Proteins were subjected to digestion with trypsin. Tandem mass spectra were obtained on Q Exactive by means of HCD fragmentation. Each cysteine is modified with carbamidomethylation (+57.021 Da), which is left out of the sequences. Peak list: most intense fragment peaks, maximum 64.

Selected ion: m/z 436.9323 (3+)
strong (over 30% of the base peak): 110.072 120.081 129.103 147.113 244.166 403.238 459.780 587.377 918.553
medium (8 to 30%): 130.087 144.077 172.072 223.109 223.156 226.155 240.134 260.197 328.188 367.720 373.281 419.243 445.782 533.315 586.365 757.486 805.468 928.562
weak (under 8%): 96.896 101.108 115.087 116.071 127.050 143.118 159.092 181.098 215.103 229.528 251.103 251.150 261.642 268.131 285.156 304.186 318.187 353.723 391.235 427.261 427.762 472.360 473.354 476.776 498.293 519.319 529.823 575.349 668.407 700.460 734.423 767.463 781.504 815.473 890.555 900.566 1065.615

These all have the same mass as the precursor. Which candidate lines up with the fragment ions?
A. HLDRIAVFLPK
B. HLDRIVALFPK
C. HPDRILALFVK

B - HLDRIVALFPK.

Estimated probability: 0.99
Peaks accounted for: 101.108 -> immonium K, 110.072 -> immonium H, 120.081 -> immonium F, 129.103 -> y(1)-H2O, 130.087 -> y(1)-NH3, 147.113 -> y(1), 223.156 -> a(2), 226.155 -> y(2)-H2O, 244.166 -> y(2), 251.150 -> b(2), 261.642 -> b(4)(2+), 318.187 -> b(5)(2+), 367.720 -> b(6)(2+), 391.235 -> y(3), 403.238 -> b(7)(2+), 459.780 -> b(8)(2+), 529.823 -> y(9)(2+), 533.315 -> b(9)(2+), 575.349 -> y(5), 586.365 -> y(10)(2+), 734.423 -> b(6), 805.468 -> b(7), 890.555 -> a(8), 918.553 -> b(8), 1065.615 -> b(9)
Another precursor seems to contribute: NGLDVLLK (2+, m/z 436.27): 172.072 -> b(2), 260.197 -> y(2), 285.156 -> b(3), 373.281 -> y(3), 587.377 -> y(5), 700.460 -> y(6), 757.486 -> y(7)